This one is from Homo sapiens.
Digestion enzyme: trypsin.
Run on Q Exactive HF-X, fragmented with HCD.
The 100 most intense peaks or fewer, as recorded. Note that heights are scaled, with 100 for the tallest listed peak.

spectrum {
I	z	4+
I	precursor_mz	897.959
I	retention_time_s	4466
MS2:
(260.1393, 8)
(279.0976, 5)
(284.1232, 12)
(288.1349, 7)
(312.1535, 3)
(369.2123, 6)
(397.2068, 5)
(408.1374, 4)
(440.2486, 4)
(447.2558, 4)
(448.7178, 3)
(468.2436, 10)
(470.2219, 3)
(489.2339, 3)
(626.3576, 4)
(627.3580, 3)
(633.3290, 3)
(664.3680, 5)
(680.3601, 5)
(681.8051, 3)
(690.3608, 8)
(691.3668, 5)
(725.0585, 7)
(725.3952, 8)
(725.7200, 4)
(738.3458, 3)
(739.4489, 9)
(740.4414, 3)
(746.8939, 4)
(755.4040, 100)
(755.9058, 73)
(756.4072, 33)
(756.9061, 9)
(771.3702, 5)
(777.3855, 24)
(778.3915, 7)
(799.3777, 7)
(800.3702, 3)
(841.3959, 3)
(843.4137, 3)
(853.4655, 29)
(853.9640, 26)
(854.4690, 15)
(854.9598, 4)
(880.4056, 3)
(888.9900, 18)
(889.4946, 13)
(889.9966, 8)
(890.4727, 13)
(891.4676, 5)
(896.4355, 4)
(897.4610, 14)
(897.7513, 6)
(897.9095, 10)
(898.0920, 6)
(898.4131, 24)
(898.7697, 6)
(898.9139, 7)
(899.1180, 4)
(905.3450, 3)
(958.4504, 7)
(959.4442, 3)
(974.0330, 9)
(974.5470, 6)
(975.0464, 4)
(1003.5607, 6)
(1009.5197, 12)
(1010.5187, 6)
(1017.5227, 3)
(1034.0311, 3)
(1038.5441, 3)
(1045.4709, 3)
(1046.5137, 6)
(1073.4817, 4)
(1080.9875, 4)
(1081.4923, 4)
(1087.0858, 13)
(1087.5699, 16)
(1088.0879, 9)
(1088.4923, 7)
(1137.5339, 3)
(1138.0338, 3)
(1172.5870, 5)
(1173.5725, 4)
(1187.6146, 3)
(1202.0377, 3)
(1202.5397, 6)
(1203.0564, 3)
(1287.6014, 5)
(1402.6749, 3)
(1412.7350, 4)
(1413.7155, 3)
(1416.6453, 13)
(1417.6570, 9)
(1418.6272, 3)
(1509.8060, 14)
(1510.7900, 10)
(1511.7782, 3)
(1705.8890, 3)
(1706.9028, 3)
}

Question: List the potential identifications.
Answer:
- LTDPKEDPIYDEPEGLAPVPPQGLYDLPREPK (0.99)

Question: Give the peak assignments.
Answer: 755.4040 -> y13 2+, 755.9058 -> y13 2+ M+1, 756.4072 -> y13 2+ M+2, 853.4655 -> y15 2+, 853.9640 -> y15 2+ M+1, 888.9900 -> y16 2+, 854.4690 -> y15 2+ M+2, 1509.8060 -> y13, 889.4946 -> y16 2+ M+1, 1087.0858 -> y20 2+, 1416.6453 -> b12, 284.1232 -> internal-PEG, 1009.5197 -> b9, 468.2436 -> internal-PEGLA, 1417.6570 -> b12 M+1, 756.9061 -> y13 2+ M+3, 974.0330 -> y18 2+, 739.4489 -> y6, 725.3952 -> y20 3+ M+1, 889.9966 -> y16 2+ M+2, 725.0585 -> y20 3+, 799.3777 -> b7, 1010.5187 -> b9 M+1, 1287.6014 -> b11, 397.2068 -> internal-PEGL, 279.0976 -> internal-YD, 1172.5870 -> b10, 680.3601 -> internal-PKEDPI, 746.8939 -> y13-NH3 2+, 1412.7350 -> y12, 626.3576 -> y5, 408.1374 -> internal-YDE, 470.2219 -> internal-DPKE, 1705.8890 -> y15, 1706.9028 -> y15 M+1, 841.3959 -> b15-H2O 2+, 312.1535 -> b3-H2O, 1017.5227 -> y8, 627.3580 -> y5 M+1, 489.2339 -> internal-DPIY, 1187.6146 -> y10, 1137.5339 -> b21 2+, 1038.5441 -> y19 2+, 448.7178 -> b8 2+, 1138.0338 -> b21 2+ M+1